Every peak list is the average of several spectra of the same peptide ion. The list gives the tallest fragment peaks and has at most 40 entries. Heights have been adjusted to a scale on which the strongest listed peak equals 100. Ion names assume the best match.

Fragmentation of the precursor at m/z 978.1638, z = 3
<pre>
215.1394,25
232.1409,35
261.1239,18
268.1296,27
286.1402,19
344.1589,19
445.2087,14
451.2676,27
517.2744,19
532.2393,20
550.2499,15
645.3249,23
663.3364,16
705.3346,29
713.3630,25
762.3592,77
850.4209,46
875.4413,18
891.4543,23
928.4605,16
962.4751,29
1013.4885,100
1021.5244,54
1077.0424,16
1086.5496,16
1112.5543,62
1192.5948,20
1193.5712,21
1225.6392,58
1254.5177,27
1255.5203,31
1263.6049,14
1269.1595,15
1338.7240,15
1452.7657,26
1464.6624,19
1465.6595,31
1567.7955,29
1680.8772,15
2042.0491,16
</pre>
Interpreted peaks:
y(3) +LYR	451.27
y(5) +FD	713.36
y(6) +H	850.42
y(7) +Y	1013.49
y(8) +V	1112.55
y(9) +L	1225.64
y(10) +L	1338.72
y(11) +N	1452.77
y(12) +D	1567.80
y(13) +L	1680.88
y(16) +PYT	2042.05
y(16)++	1021.52
b(3) +SPT	286.14
b(5) +YT	550.25
b(6) +L	663.34
b(8) +VE	891.45
y(17)-H2O++	1077.04
b(3)-H2O	268.13
b(5)-H2O	532.24
b(6)-H2O	645.32
int TL	215.14
int PY	261.12
Rank 1: SPTYTLVEPYTLDNLLVYHFDLYR
Estimated probability: 99%
Also possible: none close
Mods: none
Molecular formula: C139H202N30O40
Theoretical neutral mass: 2931.4695 Da

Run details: The specimen is from Escherichia coli. Fragmentation was done with HCD.